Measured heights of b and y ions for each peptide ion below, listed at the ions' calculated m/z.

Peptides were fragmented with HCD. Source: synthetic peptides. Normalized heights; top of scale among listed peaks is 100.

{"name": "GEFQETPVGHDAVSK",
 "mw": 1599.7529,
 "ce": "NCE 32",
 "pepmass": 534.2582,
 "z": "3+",
 "peak_list": [[455.243, 100, "y9++"], [909.479, 55, "y9"], [187.071, 52, "b2"], [147.113, 50, "y1"], [505.767, 49, "y10++"], [234.145, 27, "y2"], [570.288, 24, "y11++"], [707.852, 23, "y13++"], [634.318, 13, "y12++"], [656.336, 13, "y6"], [1139.569, 13, "y11"], [812.426, 12, "y8"], [1010.527, 11, "y10"], [519.277, 10, "y5"], [334.140, 8, "b3"]]}

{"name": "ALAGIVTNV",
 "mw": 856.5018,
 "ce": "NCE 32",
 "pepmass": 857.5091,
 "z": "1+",
 "peak_list": [[313.187, 100, "b4"], [426.271, 52, "b5"], [232.129, 18, "y2"], [525.340, 17, "b6"], [333.177, 13, "y3"], [185.128, 12, "b2"], [256.166, 10, "b3"], [432.245, 7, "y4"], [626.387, 6, "b7"], [740.430, 1, "b8"]]}

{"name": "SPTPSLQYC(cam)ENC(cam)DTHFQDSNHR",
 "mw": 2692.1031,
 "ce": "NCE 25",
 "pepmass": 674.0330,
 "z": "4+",
 "peak_list": [[830.332, 100, "y13++"], [765.811, 82, "y12++"], [711.367, 71, "b7"], [991.879, 56, "y15++"], [910.347, 54, "y14++"], [708.789, 51, "y11++"], [874.430, 49, "b8"], [803.331, 40, "y19+++"], [661.588, 30, "y15+++"], [185.092, 21, "b2"], [628.774, 21, "y10++"], [583.309, 21, "b6"], [510.876, 12, "y12+++"], [1034.461, 12, "b9"], [571.260, 11, "y9++"], [286.140, 10, "b3"], [607.234, 10, "y14+++"], [513.253, 8, "y4"], [628.280, 7, "y5"], [452.207, 7, "y7++"]]}